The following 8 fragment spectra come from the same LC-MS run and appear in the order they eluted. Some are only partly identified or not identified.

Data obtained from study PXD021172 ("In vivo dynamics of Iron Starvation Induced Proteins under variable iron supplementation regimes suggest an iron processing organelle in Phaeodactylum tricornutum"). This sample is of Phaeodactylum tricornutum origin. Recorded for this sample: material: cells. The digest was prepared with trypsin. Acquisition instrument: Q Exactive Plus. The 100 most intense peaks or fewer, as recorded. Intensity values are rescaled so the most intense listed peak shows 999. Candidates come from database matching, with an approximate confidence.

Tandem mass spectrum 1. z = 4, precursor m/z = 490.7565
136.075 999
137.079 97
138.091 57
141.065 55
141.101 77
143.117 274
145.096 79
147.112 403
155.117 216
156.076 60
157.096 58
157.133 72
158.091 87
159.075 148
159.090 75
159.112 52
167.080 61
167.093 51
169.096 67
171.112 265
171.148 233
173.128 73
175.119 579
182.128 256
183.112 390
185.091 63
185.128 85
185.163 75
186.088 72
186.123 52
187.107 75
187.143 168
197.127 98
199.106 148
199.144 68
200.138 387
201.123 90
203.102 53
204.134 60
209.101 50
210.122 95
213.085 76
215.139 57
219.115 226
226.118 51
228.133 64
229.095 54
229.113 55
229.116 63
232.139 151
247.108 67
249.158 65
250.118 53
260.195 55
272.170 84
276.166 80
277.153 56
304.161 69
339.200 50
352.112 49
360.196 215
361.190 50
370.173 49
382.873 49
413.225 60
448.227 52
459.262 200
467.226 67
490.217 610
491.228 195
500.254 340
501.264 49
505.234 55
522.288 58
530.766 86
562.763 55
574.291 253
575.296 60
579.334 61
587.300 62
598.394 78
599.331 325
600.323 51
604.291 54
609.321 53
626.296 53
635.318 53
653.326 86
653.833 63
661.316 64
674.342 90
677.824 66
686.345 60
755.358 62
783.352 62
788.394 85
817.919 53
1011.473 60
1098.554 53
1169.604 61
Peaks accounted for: y1 = 175.12, y2 = 276.17, y3 = 413.23, y4 = 500.25, y5 = 599.33, y10 = 1098.55, y11 = 1169.60, y16^2 = 817.92, b2 = 229.12, y1-NH3 = 158.09, a2 = 201.12
Matches:
1. Q[+0.9840]VPTGVAHANANSLVSHTR (favoured, 75%)
2. QVPTGVAHAN[+0.9840]ANSLVSHTR (outside chance, 5%)
3. QVPTGVAHANAN[+0.9840]SLVSHTR (outside chance, 5%)

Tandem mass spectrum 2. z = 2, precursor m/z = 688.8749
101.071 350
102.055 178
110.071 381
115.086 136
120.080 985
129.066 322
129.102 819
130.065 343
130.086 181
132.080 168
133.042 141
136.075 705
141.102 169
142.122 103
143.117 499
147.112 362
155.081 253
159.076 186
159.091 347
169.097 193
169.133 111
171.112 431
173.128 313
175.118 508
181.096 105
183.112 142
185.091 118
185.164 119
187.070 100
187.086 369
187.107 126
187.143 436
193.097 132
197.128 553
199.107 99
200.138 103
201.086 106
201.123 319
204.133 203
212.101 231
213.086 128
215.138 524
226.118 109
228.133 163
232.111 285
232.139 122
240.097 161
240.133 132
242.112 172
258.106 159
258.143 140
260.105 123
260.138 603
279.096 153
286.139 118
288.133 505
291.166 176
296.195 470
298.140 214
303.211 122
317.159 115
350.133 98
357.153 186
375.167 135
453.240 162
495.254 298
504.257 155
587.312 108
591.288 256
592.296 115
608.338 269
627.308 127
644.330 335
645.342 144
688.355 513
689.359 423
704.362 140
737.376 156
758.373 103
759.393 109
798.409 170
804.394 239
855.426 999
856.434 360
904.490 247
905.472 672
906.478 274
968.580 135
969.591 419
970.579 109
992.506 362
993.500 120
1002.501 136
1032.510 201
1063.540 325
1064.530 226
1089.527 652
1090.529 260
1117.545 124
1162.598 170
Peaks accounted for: no assignments
Matches: no reliable match

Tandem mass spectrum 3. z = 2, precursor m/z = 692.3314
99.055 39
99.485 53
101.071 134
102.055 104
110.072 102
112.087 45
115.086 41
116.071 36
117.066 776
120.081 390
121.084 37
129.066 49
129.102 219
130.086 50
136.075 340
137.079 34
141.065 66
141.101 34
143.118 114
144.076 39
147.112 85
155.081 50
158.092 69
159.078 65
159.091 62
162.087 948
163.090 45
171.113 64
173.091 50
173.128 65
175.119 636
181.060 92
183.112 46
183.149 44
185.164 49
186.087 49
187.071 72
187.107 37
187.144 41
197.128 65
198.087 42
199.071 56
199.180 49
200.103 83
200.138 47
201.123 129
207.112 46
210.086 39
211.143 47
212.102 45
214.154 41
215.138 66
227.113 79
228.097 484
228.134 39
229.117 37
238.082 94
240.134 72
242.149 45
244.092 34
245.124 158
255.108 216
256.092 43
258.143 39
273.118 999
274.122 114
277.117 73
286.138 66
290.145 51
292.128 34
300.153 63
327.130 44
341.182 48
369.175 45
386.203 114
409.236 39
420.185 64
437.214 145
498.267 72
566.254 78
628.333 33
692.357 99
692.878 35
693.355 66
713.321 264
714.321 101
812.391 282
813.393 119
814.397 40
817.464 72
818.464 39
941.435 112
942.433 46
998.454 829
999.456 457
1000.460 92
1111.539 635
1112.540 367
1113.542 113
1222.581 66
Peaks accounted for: y1 = 175.12, y2 = 290.15, y3 = 437.21, y4 = 566.25, y5 = 713.32, y6 = 812.39, y7 = 941.44, y8 = 998.45, y9 = 1111.54, b2 = 273.12, b3 = 386.20, y1-NH3 = 158.09, y3-NH3 = 420.19, y10-NH3 = 1222.58, b2-H2O = 255.11, b2-NH3 = 256.09, b3-NH3 = 369.18, a1 = 117.07, a2 = 245.12, internal LG-CO = 143.12, internal GE-CO = 159.08, internal LG = 171.11, internal GE = 187.07, internal EV-CO = 201.12, internal QL-CO = 214.15, internal EV = 229.12, internal QL = 242.15, internal FE = 277.12, internal GEV = 286.14, internal LGE = 300.15, imm(Q) = 101.07, imm(E) = 102.06, imm(R-NH3) = 112.09, imm(F) = 120.08, imm(F)+i = 121.08, b2+i = 274.12, y5+i = 714.32, y6+i = 813.39, y6+2i = 814.40, y7+i = 942.43, y8+i = 999.46, y8+2i = 1000.46, y9+i = 1112.54, y9+2i = 1113.54
Matches:
1. [+57.0215]-SQLGEVFEFDR (favoured, 65%)

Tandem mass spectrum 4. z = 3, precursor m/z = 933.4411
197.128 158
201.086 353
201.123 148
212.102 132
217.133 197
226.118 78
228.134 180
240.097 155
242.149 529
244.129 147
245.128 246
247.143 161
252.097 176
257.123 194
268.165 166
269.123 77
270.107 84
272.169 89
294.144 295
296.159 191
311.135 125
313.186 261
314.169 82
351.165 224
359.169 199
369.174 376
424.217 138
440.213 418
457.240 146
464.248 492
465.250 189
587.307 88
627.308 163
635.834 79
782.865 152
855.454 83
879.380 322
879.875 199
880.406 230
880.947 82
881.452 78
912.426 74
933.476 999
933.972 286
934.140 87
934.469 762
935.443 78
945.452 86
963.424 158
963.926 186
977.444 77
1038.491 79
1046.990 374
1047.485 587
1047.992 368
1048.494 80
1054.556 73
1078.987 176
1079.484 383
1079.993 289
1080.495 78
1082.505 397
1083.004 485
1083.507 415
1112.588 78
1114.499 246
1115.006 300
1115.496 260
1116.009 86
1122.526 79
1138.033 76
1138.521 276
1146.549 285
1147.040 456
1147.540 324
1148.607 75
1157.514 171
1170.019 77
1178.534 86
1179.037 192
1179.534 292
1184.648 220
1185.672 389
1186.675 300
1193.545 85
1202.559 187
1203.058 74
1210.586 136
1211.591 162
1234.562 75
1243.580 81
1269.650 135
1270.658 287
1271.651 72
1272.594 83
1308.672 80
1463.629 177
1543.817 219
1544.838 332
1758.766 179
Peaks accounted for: y15^2 = 912.43, y18^2 = 1078.99, y19^2 = 1114.50, y20^2 = 1178.53, b2 = 201.09, b3 = 314.17, y2-NH3 = 245.13, y18-CH4SO^2 = 1046.99, y19-CH4SO^2 = 1082.51, y20-NH3^2 = 1170.02, b3-H2O = 296.16, b4-H2O = 424.22, y18-CH4SO^2+i = 1047.49, y18-CH4SO^2+2i = 1047.99, y18-CH4SO^2+3i = 1048.49, y18^2+i = 1079.48, y18^2+2i = 1079.99, y18^2+3i = 1080.50, y19-CH4SO^2+i = 1083.00, y19-CH4SO^2+2i = 1083.51, y19^2+i = 1115.01, y20^2+i = 1179.04, y20^2+2i = 1179.53
Matches:
1. EALQQAGFEVARDEM[+15.9949]TATNFYFSR picked at isotope +1 (probable, 85%)
Backbone bonds with an ion: 6 of 23
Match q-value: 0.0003

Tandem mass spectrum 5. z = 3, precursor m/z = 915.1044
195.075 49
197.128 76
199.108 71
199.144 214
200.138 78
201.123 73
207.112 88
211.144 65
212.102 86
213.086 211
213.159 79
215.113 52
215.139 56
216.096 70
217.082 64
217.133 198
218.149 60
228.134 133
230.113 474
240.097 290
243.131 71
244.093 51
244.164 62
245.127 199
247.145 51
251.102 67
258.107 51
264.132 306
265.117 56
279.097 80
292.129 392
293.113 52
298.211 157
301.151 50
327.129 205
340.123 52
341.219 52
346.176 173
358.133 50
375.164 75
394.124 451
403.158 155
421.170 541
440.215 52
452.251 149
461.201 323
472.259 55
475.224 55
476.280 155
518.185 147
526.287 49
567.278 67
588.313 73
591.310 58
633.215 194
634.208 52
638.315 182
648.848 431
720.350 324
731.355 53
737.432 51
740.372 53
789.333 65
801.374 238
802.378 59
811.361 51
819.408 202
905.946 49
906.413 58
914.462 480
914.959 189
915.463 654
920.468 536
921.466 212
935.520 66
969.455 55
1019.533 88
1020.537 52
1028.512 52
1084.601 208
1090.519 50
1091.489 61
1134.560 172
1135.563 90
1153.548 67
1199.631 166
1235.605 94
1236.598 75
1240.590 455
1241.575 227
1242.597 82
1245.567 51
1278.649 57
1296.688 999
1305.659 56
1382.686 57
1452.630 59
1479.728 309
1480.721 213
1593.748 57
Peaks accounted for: y4 = 476.28, y5 = 591.31, y6 = 720.35, y7 = 819.41, y8 = 920.47, y9 = 1019.53, y10 = 1134.56, y11 = 1235.61, y12 = 1382.69, y13 = 1479.73, y13^2 = 740.37, b2 = 199.14, b3 = 298.21, b10 = 1091.49, y3-NH3 = 346.18, y13-H2O^2 = 731.36, b12-H2O = 1245.57, internal GDA = 244.09, internal PFTD = 461.20, y8+i = 921.47, y9+i = 1020.54, y10+i = 1135.56, y11+i = 1236.60, y13+i = 1480.72
Matches:
1. VVVFQGC[+57.0215]EGDATPFTDVTVEDISTR picked at isotope +1 (secure, 99%)
Backbone bonds with an ion: 13 of 24
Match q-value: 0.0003

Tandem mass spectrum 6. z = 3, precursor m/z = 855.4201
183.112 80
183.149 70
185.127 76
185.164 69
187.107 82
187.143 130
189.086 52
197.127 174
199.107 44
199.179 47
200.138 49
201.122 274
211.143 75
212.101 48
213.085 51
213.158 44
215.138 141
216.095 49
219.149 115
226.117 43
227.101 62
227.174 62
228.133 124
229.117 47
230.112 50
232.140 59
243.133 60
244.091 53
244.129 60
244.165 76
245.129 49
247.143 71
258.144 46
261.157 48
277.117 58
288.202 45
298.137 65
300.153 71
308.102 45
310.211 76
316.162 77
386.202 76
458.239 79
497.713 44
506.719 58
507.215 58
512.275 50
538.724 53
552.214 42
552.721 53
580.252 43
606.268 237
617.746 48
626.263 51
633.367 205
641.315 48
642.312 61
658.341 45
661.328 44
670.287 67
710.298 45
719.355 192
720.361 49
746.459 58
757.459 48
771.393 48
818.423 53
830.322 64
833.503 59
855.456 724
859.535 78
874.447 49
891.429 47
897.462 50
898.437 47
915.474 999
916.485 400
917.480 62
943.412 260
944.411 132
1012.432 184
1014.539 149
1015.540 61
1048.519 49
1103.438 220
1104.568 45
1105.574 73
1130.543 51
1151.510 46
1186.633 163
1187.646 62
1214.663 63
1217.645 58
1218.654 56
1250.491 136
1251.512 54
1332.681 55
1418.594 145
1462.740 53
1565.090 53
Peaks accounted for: y5 = 606.27, y6 = 719.36, y7 = 818.42, y8 = 915.47, y8^2 = 458.24, y9 = 1014.54, y11 = 1214.66, b6 = 670.29, b7 = 830.32, b8 = 943.41, b9 = 1103.44, b9^2 = 552.21, b10 = 1250.49, y2-NH3 = 258.14, y3-H2O = 386.20, y8-H2O = 897.46, y8-NH3 = 898.44, b12-H2O = 1418.59, b12-NH3^2 = 710.30, internal LVP = 310.21, internal PVLSDE = 641.32, b9^2+i = 552.72, y6+i = 720.36, y8+i = 916.49, b8+i = 944.41, y9+i = 1015.54
Matches:
1. VGHDNFC[+57.0215]LC[+57.0215]FVSLVPVLSDEQK picked at isotope +1 (secure, 99%)
Backbone bonds with an ion: 11 of 21
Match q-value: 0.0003

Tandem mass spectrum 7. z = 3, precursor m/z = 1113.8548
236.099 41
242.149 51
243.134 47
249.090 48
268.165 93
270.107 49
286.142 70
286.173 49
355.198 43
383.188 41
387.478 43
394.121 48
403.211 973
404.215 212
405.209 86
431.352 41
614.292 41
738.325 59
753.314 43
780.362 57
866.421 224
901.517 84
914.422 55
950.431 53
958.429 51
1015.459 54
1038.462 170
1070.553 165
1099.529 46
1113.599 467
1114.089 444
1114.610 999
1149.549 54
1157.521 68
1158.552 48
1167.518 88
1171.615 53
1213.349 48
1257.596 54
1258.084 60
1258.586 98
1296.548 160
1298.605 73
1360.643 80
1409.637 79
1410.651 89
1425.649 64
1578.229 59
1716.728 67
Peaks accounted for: y3 = 403.21, y6 = 738.33, y7 = 866.42, y9 = 1038.46, y10 = 1167.52, y11 = 1296.55, y12 = 1409.64, y14 = 1716.73, y16^2 = 958.43, y20^2 = 1157.52, y22^2 = 1257.60, b3 = 286.17, b3-H2O = 268.17, b4-H2O = 355.20, internal IE = 243.13, internal M[+15.9949]T = 249.09, internal GFSL = 405.21, y3+i = 404.22, y12+i = 1410.65
Matches:
1. ALTSM[+15.9949]TGFSLGDILAQC[+57.0215]FIEEGDKGYDPMR picked at isotope +1 (probable, 90%)
Backbone bonds with an ion: 12 of 29
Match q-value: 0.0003

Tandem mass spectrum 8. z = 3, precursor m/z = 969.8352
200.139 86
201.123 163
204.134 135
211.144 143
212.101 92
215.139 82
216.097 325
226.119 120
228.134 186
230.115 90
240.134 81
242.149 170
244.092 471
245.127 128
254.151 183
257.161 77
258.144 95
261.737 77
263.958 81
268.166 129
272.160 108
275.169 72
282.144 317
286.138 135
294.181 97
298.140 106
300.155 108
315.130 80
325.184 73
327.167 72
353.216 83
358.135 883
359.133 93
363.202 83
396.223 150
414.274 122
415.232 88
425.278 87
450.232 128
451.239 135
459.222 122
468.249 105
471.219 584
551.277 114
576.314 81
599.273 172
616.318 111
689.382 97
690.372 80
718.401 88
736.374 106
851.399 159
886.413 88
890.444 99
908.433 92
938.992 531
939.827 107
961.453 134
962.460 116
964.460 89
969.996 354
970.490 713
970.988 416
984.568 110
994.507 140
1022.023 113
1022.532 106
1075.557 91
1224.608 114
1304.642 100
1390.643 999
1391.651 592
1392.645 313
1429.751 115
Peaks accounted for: y2 = 204.13, y3 = 275.17, y5 = 551.28, y8 = 851.40, y9 = 964.46, y13 = 1390.64, b2 = 244.09, b3 = 358.14, b4 = 471.22, b5 = 599.27, b9 = 994.51, y3-H2O = 257.16, y3-NH3 = 258.14, a2 = 216.10, internal PIG = 268.17, internal PAE = 298.14, internal QPT = 327.17, internal QPIG = 396.22, internal PTLL = 425.28, y13+i = 1391.65, y13+2i = 1392.65
Matches:
1. [+57.0215]-DANLQPIGQPTLLVPAEELANDFEAGK (uncertain, 40%)